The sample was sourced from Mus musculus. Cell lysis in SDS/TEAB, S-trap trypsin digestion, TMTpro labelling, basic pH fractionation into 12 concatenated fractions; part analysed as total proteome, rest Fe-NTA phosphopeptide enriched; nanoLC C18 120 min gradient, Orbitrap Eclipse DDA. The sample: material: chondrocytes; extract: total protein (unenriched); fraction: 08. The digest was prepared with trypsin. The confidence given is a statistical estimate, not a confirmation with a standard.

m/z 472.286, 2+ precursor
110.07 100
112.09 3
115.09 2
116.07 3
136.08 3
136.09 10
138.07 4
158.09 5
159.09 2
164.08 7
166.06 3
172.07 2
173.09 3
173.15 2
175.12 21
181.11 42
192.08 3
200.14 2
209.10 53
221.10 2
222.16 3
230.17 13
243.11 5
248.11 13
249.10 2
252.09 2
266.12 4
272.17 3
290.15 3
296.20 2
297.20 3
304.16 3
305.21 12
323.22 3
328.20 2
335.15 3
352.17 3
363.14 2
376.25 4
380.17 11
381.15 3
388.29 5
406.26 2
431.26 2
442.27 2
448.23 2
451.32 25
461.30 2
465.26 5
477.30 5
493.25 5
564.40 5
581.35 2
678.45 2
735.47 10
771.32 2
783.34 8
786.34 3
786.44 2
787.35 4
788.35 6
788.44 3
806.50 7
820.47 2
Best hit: HAGGGLK[TMTpro] - 40% or HAGGLGK[TMTpro] - 35%
The order of two neighbouring residues is in doubt.
Precursor neutral mass: 942.557 Da
Annotated peaks (best match):
110.07 100 immonium H
112.09 3 n/a
115.09 2 n/a
116.07 3 n/a
136.08 3 n/a
136.09 10 n/a
138.07 4 n/a
158.09 5 n/a
159.09 2 n/a
164.08 7 n/a
166.06 3 n/a
172.07 2 internal GGG
173.09 3 n/a
173.15 2 n/a
175.12 21 n/a
181.11 42 a_2
192.08 3 n/a
200.14 2 n/a
209.10 53 b_2
221.10 2 n/a
222.16 3 n/a
230.17 13 n/a
243.11 5 internal AGGG
248.11 13 b_3-H2O
249.10 2 n/a
252.09 2 n/a
266.12 4 b_3
272.17 3 n/a
290.15 3 n/a
296.20 2 n/a
297.20 3 n/a
304.16 3 n/a
305.21 12 whole tag
323.22 3 n/a
328.20 2 n/a
335.15 3 n/a
352.17 3 a_5
363.14 2 n/a
376.25 4 n/a
380.17 11 b_5
381.15 3 n/a
388.29 5 n/a
406.26 2 n/a
431.26 2 n/a
442.27 2 n/a
448.23 2 n/a
451.32 25 y_1
461.30 2 n/a
465.26 5 a_6
477.30 5 n/a
493.25 5 b_6
564.40 5 y_2
581.35 2 n/a
678.45 2 y_4
735.47 10 y_5
771.32 2 n/a
783.34 8 n/a
786.34 3 n/a
786.44 2 n/a
787.35 4 n/a
788.35 6 n/a
788.44 3 n/a
806.50 7 y_6
820.47 2 n/a